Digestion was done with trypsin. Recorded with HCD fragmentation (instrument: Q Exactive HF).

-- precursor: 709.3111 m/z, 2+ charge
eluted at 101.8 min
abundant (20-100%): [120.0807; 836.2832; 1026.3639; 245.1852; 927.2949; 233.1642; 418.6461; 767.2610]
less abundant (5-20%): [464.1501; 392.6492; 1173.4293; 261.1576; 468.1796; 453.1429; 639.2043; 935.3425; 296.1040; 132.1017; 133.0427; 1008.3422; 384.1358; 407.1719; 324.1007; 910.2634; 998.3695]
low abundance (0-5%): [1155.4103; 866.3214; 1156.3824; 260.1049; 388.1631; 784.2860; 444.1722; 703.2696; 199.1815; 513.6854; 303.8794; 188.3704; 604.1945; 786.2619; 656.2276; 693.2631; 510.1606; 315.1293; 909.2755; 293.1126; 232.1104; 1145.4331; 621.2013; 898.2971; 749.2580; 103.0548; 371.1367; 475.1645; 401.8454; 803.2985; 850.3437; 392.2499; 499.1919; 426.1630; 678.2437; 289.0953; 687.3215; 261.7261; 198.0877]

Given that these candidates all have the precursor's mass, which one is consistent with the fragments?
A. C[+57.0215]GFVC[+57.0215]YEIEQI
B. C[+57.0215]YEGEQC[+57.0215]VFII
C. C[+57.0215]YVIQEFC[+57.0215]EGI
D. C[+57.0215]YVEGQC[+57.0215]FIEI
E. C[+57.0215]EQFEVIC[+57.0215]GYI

It is B, C[+57.0215]YEGEQC[+57.0215]VFII.

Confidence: secure
Peaks accounted for: y1 (132.1017); y2 (245.1852); y3 (392.2499); b2 (324.1007); b3 (453.1429); b4 (510.1606); b5 (639.2043); b6 (767.2610); b7 (927.2949); b8 (1026.3639); b9 (1173.4293); b5-H2O (621.2013); b6-H2O (749.2580); b7-H2O (909.2755); b7-NH3 (910.2634); b8-H2O (1008.3422); b9-H2O (1155.4103); a1 (133.0427); a2 (296.1040); a8 (998.3695); a9 (1145.4331); int(C[+57.0215]V-CO) (232.1104); int(FI-CO) (233.1642); int(C[+57.0215]V) (260.1049); int(FI) (261.1576); int(QC[+57.0215]) (289.0953); int(YE) (293.1126); int(GEQ) (315.1293); int(QC[+57.0215]V) (388.1631); int(C[+57.0215]VF) (407.1719); int(EGEQ) (444.1722); imm F (120.0807)